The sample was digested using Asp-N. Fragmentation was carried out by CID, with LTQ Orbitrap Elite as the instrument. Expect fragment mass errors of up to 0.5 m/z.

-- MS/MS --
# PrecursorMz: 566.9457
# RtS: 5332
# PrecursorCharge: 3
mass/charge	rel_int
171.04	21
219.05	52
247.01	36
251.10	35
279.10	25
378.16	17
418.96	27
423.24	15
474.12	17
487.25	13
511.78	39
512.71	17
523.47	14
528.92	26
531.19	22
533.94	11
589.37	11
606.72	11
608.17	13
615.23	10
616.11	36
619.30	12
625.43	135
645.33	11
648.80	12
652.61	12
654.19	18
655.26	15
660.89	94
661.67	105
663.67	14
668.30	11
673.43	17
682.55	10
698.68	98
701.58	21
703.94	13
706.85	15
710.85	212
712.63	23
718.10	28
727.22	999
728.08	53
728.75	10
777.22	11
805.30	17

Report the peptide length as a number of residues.
The peptide is 15 residues long.

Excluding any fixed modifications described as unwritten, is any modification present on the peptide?
No modifications to list.

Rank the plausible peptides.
{"DMGFEPQIRHIVEGA": "high"}

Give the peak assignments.
625.43 y6; 511.78 y9^2+; 698.68 y12^2+; 727.22 y13^2+; 247.01 b2; 712.63 b12^2+; 718.10 y13-18^2+; 219.05 a2

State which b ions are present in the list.
b2 and b12.

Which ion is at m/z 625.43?
Ion y6 is the peak at m/z 625.43: the last 6 residues (HIVEGA), charge 1+.

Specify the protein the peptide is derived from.
ATP-dependent RNA helicase ded1 (ded1, O13370), residues 343 to 357.